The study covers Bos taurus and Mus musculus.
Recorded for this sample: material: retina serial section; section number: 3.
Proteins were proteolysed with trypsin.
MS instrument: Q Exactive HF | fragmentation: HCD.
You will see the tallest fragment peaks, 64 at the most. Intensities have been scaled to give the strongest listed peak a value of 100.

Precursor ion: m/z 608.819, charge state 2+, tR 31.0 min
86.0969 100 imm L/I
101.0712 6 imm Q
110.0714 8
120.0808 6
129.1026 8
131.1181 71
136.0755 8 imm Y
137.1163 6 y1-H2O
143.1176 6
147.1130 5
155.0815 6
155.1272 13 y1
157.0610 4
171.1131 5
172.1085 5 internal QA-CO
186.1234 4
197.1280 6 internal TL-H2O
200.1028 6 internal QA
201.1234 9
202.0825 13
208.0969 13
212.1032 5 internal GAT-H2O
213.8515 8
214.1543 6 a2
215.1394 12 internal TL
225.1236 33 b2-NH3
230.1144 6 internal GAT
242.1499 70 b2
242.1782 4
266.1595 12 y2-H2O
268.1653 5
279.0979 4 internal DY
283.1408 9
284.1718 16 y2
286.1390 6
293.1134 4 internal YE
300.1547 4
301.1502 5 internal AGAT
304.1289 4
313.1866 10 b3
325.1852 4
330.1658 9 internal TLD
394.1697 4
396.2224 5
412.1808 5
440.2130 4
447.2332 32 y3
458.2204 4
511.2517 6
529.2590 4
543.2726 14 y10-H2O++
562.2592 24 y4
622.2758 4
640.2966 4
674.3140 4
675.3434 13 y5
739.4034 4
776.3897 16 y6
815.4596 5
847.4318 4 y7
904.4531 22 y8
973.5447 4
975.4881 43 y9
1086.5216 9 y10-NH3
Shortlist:
- LQAGATLDYEK(+8): 0.99
PTMs: a heavy SILAC label on K11; Theoretical neutral mass: 1215.6227 Da; Matched intensity: 67%; Bonds covered: 9 of 10; From protein: Cadherin-related family member 1 (Cdhr1, Q8VHP6); Protein positions: 193-203; Residues the ladder does not order: L1-Q2